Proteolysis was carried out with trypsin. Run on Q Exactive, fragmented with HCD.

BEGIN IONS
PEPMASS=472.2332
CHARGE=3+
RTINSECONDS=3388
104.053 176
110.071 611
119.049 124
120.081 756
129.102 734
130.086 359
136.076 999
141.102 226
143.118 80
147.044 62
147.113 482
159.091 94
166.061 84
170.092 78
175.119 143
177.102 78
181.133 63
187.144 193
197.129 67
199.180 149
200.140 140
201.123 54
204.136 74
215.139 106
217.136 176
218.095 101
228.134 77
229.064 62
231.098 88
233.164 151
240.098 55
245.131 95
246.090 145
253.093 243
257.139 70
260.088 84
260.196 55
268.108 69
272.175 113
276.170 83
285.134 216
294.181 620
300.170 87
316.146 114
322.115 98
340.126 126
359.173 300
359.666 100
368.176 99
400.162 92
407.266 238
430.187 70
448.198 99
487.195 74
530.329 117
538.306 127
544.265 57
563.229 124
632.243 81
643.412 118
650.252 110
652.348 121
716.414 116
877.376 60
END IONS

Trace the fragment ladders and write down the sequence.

Precursor at m/z 472.2332 and 3+, hence neutral mass 1413.678 Da.

Starting from water plus a proton (19.018), the y series reads from the C-terminus:
y1 147.113: +128.095 = K
y2 294.181: +147.068 = F
y3 407.266: +113.085 = L/I
y4 538.306: +131.040 = M
y5 652.348: +114.042 = N
Subtracting the last y ion from MH+: 762.34 = an open gap

b ions read from the N-terminal end; the starting point is a proton (1.007):
b ion 448.198: +447.191 = an open gap
b ion 563.229: +115.031 = D
b ion 650.252: +87.023 = S
b ion 877.376: +227.124 = a gap consistent with A + R, or L/I + N, or Q + V

Between the cleavages of b 650.252 and y 652.348, by the precursor mass: 113.09 = L/I

Result: {447.191}DSLNMLFK, incomplete where a mass is shown. Read L as L or I.

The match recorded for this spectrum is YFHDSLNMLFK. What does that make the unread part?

The gap of 447.191 is YFH, calculated 447.191.
Peptide mass: 1413.675 Da (calculated).

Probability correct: 0.99
Fragment assignments: imm(M) at 104.053, imm(H) at 110.071, imm(F) at 120.081, y1-H2O+ at 129.102, y1-NH3+ at 130.086, imm(Y) at 136.076, y1+ at 147.113, int(LN-CO) at 200.140, int(SL) at 201.123, y3++ at 204.136, int(ML-CO) at 217.136, int(NM-CO) at 218.095, int(LN) at 228.134, int(ML) at 245.131, int(NM) at 246.090, int(HD) at 253.093, int(FH-CO) at 257.139, y2-H2O+ at 276.170, int(FH) at 285.134, y2+ at 294.181, int(HDS-H2O) at 322.115, int(HDS) at 340.126, int(LNM) at 359.173, int(FHD) at 400.162, y3+ at 407.266, b3-H2O+ at 430.187, b3+ at 448.198, int(FHDS) at 487.195, y4+ at 538.306, y9-NH3++ at 544.265, b4+ at 563.229, b5-H2O+ at 632.243, b5+ at 650.252, y5+ at 652.348, b7+ at 877.376